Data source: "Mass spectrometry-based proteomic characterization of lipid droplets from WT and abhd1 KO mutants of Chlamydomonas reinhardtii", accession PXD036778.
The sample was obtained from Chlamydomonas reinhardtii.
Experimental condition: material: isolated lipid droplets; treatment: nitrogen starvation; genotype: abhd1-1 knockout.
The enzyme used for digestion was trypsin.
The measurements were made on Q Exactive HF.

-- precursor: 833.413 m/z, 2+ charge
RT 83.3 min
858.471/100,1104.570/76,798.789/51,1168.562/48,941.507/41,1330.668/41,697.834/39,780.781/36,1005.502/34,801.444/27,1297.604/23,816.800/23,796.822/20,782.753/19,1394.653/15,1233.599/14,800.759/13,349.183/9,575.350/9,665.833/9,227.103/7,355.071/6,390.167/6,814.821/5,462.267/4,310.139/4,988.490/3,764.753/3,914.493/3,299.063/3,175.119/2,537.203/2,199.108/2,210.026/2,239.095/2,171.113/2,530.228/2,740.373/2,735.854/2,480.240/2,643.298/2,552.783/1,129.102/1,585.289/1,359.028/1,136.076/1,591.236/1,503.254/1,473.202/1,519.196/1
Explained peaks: y1 +R 175.119, y3 +SS 349.183, y4 +I 462.267, y5 +L 575.350, y7 +PE 801.444, y8 +G 858.471, y9 +M[Oxidation] 1005.502, y9++ 503.254, y10 +Y 1168.562, y11 +E 1297.604, y12 +P 1394.653, y12++ 697.834, b2 +IG 171.113, y9-CH4SO 941.507, y10-CH4SO 1104.570, y12-CH4SO 1330.668, y12-CH4SO++ 665.833, b5-H2O 480.240, b6-H2O 643.298, int(TP) 199.108, int(PE) 227.103, int(PEY) 390.167, int(PEYM[Oxidation]) 537.203, imm. Y 136.076
Rank 1: IGTPEYM[Oxidation]GPELISSR [99%]
Mods: oxidation on M7 | Chemical formula: C72H116N18O25S | Explained intensity: 70% | Cleavages seen: 11 of 14 | Protein match: Uncharacterized protein (CHLRE_16g657350v5, A8J8I4) | Residues: 217-231 | Stretches of unproven order: I1-G2, P9-E10